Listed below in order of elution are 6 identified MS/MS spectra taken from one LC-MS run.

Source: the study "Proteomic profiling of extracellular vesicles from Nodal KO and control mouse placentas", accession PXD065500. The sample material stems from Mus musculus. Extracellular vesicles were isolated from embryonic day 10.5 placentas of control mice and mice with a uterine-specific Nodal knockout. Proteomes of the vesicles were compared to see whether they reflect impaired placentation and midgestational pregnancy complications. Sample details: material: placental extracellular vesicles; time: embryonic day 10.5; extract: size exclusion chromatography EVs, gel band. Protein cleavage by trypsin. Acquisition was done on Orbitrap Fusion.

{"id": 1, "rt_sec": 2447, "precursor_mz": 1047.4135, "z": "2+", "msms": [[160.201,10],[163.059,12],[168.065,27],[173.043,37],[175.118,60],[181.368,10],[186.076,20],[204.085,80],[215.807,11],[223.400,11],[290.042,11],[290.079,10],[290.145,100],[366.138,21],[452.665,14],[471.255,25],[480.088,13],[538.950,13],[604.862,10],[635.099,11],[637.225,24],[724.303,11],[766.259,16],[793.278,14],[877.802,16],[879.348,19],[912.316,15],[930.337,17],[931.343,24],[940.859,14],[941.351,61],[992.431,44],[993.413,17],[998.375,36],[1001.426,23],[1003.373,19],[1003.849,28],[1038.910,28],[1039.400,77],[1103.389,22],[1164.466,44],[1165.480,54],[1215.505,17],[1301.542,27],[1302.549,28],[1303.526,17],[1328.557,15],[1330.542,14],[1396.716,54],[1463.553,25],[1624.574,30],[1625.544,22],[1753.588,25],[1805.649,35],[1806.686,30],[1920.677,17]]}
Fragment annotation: y1 (175.118), y2 (290.145), y5 (637.225), y6 (766.259), y7 (879.348), y8 (992.431), y10 (1164.466), y11 (1301.542), y15(2+) (940.859), b4 (471.255), b6 (793.278), b7 (930.337), b11 (1328.557), b7-H2O (912.316), precursor-NH3(2+) (1038.910), y10 M+1 (1165.480), y11 M+1 (1302.549)
Sequence: VNKEC[+58.0055]C[+58.0055]HGDLLEC[+58.0055]ADDR 90%
From protein: Albumin (Alb, P07724); Protein positions: 265-281

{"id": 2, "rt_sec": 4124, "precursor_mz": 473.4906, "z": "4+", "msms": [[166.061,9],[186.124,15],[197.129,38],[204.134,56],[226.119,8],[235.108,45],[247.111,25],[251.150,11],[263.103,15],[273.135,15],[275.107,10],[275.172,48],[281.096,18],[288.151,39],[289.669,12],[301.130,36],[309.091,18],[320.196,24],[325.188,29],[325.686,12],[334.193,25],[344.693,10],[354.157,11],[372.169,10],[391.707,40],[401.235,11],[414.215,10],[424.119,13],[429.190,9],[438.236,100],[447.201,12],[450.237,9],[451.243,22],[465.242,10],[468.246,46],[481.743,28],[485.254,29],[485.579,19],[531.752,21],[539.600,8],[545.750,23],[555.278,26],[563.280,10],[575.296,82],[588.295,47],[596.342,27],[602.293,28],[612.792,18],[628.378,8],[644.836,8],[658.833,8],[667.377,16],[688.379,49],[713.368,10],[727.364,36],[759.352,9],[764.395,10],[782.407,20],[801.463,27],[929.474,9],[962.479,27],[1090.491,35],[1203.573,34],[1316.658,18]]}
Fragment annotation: y2 (204.134), y3 (275.172), y4 (438.236), y5 (575.296), y5(2+) (288.151), y6 (688.379), y6(2+) (344.693), y7 (801.463), y7(2+) (401.235), y8 (962.479), y8(2+) (481.743), y9(2+) (555.278), y10(2+) (612.792), b4 (468.246), b5 (596.342), b6 (667.377), b6(2+) (334.193), b7 (782.407), b7(2+) (391.707), b8 (929.474), b8(2+) (465.242), b9 (1090.491), b9(2+) (545.750), b10 (1203.573), b10(2+) (602.293), b11 (1316.658), b11(2+) (658.833), b12(2+) (727.364), b13(3+) (539.600), b14(3+) (563.280), y2-H2O (186.124), b4-H2O (450.237), b5-H2O(2+) (289.669), b6-H2O(2+) (325.188), b7-H2O (764.395), a2 (197.129), int. YA (235.108), int. C[+58.0055]I-CO (247.111), int. IH (251.150), int. DF (263.103), int. HY-CO (273.135), int. C[+58.0055]I (275.107), int. FC[+58.0055]-CO (281.096), int. HY (301.130), int. FC[+58.0055] (309.091), int. HYA (372.169), int. IHY (414.215), int. DFC[+58.0055] (424.119), int. HYAG (429.190), int. IHYA (485.254), b6-H2O(2+) M+1 (325.686)
Sequence: [-17.0265]-QLKDKADFC[+58.0055]IIHYAGK 90%

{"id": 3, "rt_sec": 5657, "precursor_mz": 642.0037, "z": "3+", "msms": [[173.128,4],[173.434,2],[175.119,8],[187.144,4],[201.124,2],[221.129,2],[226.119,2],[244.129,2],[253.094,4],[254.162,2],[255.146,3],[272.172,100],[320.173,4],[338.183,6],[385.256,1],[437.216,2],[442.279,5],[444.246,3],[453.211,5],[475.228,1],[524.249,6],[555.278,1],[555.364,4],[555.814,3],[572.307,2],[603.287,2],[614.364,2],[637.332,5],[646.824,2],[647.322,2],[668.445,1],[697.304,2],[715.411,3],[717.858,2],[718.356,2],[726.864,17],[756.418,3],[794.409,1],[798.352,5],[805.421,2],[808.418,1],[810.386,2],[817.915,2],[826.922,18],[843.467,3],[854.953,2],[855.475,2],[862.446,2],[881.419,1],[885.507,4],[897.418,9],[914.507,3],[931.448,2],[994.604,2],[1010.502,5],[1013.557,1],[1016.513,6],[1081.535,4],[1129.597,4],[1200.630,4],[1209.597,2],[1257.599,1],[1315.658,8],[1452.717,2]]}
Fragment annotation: y1 (175.119), y2 (272.172), y5 (614.364), y6 (715.411), y7 (843.467), y8 (914.507), y15(2+) (862.446), b2 (201.124), b3 (338.183), b4 (453.211), b5 (524.249), b6 (637.332), b7 (798.352), b8 (897.418), b9 (1010.502), b10 (1081.535), b11 (1209.597), b15(2+) (826.922), y2-H2O (254.162), y2-NH3 (255.146), b3-H2O (320.173), b12-H2O(2+) (646.824), b15-H2O(2+) (817.915), a2 (173.128), int. KD (244.129), int. HD (253.094), int. LHDA (437.216), int. TVKD (444.246), b12-H2O(2+) M+1 (647.322)
Sequence: SLHDALC[+58.0055]VLAQTVKDPR 90%
From protein: T-complex protein 1 subunit beta (Cct2, P80314); Protein positions: 389-405

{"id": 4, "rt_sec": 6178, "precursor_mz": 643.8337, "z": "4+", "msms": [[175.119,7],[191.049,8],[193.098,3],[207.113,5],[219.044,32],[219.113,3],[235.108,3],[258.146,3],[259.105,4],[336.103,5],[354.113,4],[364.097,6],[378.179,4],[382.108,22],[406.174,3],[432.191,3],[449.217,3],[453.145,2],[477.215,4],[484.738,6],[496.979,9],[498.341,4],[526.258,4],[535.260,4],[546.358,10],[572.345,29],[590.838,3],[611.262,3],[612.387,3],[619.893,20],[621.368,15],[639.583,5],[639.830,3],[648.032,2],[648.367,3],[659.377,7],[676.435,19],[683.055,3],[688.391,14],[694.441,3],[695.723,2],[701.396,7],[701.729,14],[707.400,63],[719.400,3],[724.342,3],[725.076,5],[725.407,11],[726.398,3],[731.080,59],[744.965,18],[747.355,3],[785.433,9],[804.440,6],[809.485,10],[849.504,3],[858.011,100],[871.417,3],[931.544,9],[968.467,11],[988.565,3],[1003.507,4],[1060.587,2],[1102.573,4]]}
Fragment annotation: y1 (175.119), y4 (498.341), y10(2+) (546.358), y11(2+) (619.893), y12(2+) (676.435), y13(2+) (744.965), y13(3+) (496.979), y14(2+) (809.485), y15(2+) (858.011), y15(3+) (572.345), y16(2+) (931.544), y16(3+) (621.368), y17(2+) (988.565), y17(3+) (659.377), y18(3+) (688.391), y19(2+) (1060.587), y19(3+) (707.400), y20(3+) (731.080), y21(3+) (785.433), y22(3+) (804.440), b2 (219.044), b3 (382.108), b4 (453.145), y6-NH3 (694.441), y15-NH3(2+) (849.504), b3-H2O (364.097), a2 (191.049), a3 (354.113), precursor-NH3(4+) (639.583), int. YA-CO (207.113), int. YA (235.108), int. GSN (259.105), int. GSNF (406.174), precursor-NH3(4+) M+1 (639.830)
Sequence: C[+58.0055]GYAGSNFPEHIFPALVGRPIIR 90%

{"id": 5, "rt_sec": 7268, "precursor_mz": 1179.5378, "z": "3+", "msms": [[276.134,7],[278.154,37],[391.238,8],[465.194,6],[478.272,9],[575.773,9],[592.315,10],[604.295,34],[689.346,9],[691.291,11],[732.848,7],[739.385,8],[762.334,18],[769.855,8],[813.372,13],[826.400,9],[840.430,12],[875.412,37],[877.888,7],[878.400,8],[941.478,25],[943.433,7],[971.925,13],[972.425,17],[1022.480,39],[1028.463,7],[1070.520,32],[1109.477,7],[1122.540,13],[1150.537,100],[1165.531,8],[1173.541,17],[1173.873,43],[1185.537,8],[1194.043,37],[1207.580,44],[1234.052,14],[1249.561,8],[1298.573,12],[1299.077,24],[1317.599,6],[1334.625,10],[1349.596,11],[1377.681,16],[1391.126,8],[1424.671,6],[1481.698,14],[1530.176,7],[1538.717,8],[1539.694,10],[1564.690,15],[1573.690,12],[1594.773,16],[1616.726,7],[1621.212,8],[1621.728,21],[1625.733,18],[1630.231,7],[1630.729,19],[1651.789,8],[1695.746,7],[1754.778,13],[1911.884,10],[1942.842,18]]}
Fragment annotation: y2 (278.154), y3 (391.238), y4 (478.272), y5 (592.315), y6 (739.385), y7 (840.430), y8 (941.478), y9 (1070.520), y10 (1207.580), y10(2+) (604.295), y12 (1377.681), y12(2+) (689.346), y13 (1538.717), y13(2+) (769.855), y14 (1625.733), y14(2+) (813.372), y15 (1754.778), y15(2+) (877.888), y17 (1942.842), y17(2+) (971.925), y18(2+) (1028.463), y21(2+) (1194.043), b3 (465.194), b5 (691.291), b6 (762.334), b7 (875.412), b8 (1022.480), b9 (1150.537), b9(2+) (575.773), b11 (1334.625), b12 (1481.698), b13 (1594.773), b14 (1651.789), b14(2+) (826.400), b16 (1911.884), b20(2+) (1165.531), b21(2+) (1234.052), b22(2+) (1298.573), b26(2+) (1530.176), b27(2+) (1573.690), b28(2+) (1630.231), b29(2+) (1695.746), y21-NH3(2+) (1185.537), y22-NH3(2+) (1249.561), b11-NH3 (1317.599), b27-H2O(2+) (1564.690), b28-NH3(2+) (1621.728), a9 (1122.540), precursor-H2O(3+) (1173.541), precursor-NH3(3+) (1173.873), int. FQ (276.134), y15(2+) M+1 (878.400), y17(2+) M+1 (972.425), b22(2+) M+1 (1299.077), b28(2+) M+1 (1630.729)
Sequence: FRC[+58.0055]PEALFQPSFLGMESC[+58.0055]GIHETTFNSIMK 90%

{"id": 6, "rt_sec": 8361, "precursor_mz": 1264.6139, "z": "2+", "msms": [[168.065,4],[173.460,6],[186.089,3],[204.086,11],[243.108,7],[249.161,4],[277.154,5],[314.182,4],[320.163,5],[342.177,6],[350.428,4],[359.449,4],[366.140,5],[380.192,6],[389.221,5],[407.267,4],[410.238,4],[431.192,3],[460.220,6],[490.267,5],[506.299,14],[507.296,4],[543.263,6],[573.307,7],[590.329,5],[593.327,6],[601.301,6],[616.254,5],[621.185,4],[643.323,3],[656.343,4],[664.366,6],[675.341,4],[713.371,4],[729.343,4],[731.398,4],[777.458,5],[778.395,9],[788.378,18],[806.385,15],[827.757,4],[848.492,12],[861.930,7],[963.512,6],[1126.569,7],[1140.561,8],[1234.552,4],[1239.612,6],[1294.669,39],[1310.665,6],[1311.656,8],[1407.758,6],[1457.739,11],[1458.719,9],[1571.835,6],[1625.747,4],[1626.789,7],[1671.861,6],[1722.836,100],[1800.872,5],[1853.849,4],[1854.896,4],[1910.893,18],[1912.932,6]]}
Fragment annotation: y3 (407.267), y5 (593.327), y6 (664.366), y7 (777.458), y8 (848.492), y9 (963.512), y10 (1126.569), y12 (1294.669), y13 (1407.758), y15 (1625.747), y16 (1722.836), y16(2+) (861.930), y17 (1853.849), y18 (1910.893), b2 (186.089), b3 (243.108), b4 (342.177), b7 (675.341), b8 (806.385), b12 (1234.552), b6-NH3 (601.301), b8-H2O (788.378), a4 (314.182), a8 (778.395), int. YL-CO (249.161), int. YL (277.154), int. GVY (320.163)
Sequence: GQGVYLGMPGC[+58.0055]LPAYDALAGEFIK 90%
From protein: Endoplasmic reticulum resident protein 29 (Erp29, P57759); Protein positions: 149-172